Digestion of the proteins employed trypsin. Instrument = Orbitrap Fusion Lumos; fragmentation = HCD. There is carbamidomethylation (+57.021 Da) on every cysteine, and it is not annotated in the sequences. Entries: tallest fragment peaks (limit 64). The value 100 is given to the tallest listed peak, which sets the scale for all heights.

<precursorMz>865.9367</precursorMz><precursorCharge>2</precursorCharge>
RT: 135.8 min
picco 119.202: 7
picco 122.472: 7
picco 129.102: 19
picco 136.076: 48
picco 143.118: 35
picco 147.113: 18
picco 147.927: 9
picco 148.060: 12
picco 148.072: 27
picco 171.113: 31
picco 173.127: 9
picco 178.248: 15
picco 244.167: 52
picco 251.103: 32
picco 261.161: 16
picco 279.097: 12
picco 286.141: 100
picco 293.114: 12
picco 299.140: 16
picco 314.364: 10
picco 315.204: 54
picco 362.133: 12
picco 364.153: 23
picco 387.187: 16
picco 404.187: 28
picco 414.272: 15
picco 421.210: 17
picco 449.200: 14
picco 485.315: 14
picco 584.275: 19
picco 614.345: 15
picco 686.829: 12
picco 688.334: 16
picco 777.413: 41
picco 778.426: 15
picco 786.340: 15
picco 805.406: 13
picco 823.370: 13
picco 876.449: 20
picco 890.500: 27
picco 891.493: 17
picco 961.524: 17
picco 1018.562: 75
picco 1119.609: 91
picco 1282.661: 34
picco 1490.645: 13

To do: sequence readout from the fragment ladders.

For precursor m/z 865.9367 and charge 2+: neutral mass 1729.859 Da.

y series | from C-terminus | start H2O + H+ (19.018):
y1 147.113: +128.095 = K
y2 244.167: +97.054 = P
y3 315.204: +71.037 = A
y4 414.272: +99.068 = V
y5 485.315: +71.043 = A
y6 614.345: +129.030 = E
y7 777.413: +163.068 = Y
y8 890.500: +113.087 = L/I
y9 961.524: +71.024 = A
y10 1018.562: +57.038 = G
y11 1119.609: +101.047 = T
y12 1282.661: +163.052 = Y
Gap from the last y ion to MH+: 448.21 = a stretch of undetermined residues

b series, reading in from the N-terminus, initial value a proton (1.007):
b2 171.113: +170.106 = a gap consistent with A + V, or G + L/I
b3 286.141: +115.028 = D
b4 449.200: +163.059 = Y

Combined: [170.106]DYYTGALYEAVAPK. These steps give only the mass of each gap. L = Leu or Ile.

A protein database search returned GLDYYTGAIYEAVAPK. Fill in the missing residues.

- GL: calculated 170.106, observed 170.106
The peptide's calculated mass is 1729.856 Da.

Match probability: 99%
Ions assigned: 129.102: y1-18, 136.076: immonium Y, 143.118: a2, 147.113: y1, 171.113: b2, 244.167: y2, 251.103: DY-28 internal, 279.097: DY internal, 286.141: b3, 293.114: YE internal, 315.204: y3, 364.153: YEA internal, 414.272: y4, 421.210: a4, 449.200: b4, 485.315: y5, 614.345: y6, 777.413: y7, 823.370: b8-18, 890.500: y8, 961.524: y9, 1018.562: y10, 1119.609: y11, 1282.661: y12